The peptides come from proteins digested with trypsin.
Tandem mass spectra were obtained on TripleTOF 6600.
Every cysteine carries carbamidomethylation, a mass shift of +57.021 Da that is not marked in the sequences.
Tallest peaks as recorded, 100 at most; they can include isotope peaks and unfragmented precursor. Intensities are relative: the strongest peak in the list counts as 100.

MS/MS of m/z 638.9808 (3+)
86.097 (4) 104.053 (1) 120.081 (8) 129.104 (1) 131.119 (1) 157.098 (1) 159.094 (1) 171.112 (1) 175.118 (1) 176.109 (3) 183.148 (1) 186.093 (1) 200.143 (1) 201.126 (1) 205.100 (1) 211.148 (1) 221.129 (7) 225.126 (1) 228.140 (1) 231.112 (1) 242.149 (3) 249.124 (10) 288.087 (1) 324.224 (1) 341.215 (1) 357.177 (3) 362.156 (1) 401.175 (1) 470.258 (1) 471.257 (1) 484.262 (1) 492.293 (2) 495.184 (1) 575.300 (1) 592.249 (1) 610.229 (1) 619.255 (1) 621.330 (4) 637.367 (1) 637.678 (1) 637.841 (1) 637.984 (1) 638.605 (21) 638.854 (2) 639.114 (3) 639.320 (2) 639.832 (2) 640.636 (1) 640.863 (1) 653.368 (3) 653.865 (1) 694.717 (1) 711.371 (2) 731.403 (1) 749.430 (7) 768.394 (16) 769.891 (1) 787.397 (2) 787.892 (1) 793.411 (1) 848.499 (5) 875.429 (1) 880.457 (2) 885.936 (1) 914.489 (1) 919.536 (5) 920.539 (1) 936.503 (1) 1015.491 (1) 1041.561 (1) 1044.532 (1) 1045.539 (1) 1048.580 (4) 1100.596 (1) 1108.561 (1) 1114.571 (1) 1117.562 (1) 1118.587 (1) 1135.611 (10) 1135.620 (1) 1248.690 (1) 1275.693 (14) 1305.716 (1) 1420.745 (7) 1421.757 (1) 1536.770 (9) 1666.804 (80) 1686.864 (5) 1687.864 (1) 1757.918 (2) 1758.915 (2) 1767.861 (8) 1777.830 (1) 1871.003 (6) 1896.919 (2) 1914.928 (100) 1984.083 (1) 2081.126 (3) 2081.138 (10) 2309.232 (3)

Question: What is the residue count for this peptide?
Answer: Peptide length = 17 residues.

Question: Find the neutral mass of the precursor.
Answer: The expression (m/z − 1.00728) × 3 evaluates to 1913.921 Da.

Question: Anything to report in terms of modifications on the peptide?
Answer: None.

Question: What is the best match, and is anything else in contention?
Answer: FTMDDGLSEAVKEAFVR
Assignment confidence: 99%

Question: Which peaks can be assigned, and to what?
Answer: 86.097 immonium L/I, 104.053 immonium M, 120.081 immonium F, 171.112 int. GL, 175.118 y1, 221.129 a2, 231.112 b2-H2O, 249.124 b2, 362.156 b3-H2O, 492.293 y4, 621.330 y5, 653.368 y12^2+, 653.865 y12^2+ isotope, 749.430 y6, 768.394 y14^2+, 848.499 y7, 875.429 y16-H2O^2+, 919.536 y8, 920.539 y8 isotope, 1048.580 y9, 1118.587 y10-NH3, 1135.611 y10, 1248.690 y11, 1305.716 y12, 1420.745 y13, 1421.757 y13 isotope, 1666.804 y15, 1767.861 y16, 1914.928 precursor

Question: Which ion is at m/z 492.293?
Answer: m/z 492.293 is due to y4, that is, the last 4 residues (AFVR), charge 1+.

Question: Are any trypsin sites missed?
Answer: Total missed: 1 (after K12).

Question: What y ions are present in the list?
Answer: y1, y4, y5, y6, y7, y8, y9, y10, y11, y12, y13, y14, y15 and y16.

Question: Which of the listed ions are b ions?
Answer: b2.